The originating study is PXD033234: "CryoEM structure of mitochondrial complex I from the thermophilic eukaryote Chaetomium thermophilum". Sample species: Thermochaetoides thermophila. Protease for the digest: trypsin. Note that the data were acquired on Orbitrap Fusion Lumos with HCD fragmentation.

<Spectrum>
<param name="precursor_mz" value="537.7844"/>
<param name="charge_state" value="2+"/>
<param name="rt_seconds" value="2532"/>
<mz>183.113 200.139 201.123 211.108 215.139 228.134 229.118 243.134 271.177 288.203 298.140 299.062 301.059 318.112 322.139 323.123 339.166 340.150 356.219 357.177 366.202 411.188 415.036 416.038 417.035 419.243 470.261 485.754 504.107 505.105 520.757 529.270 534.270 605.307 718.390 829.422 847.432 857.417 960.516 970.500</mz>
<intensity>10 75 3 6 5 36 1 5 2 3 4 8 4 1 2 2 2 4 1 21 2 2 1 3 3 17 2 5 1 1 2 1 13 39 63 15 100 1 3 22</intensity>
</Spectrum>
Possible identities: {"NLELADMIR": "99%"}
Modifications: none | Mass error: +0.3 ppm | Matched intensity: 84% | Backbone bonds with an ion: 7 of 8 | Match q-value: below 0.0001
Peak identities:
* 200.139 = a(2)
* 211.108 = b(2)-17
* 215.139 = int(LE-28)
* 228.134 = b(2)
* 243.134 = int(LE)
* 271.177 = y(2)-17
* 288.203 = y(2)
* 318.112 = int(ADM)
* 339.166 = b(3)-18
* 340.150 = b(3)-17
* 356.219 = int(LEL)
* 357.177 = b(3)
* 419.243 = y(3)
* 470.261 = b(4)
* 529.270 = precursor-17^2
* 534.270 = y(4)
* 605.307 = y(5)
* 718.390 = y(6)
* 829.422 = y(7)-18
* 847.432 = y(7)
* 960.516 = y(8)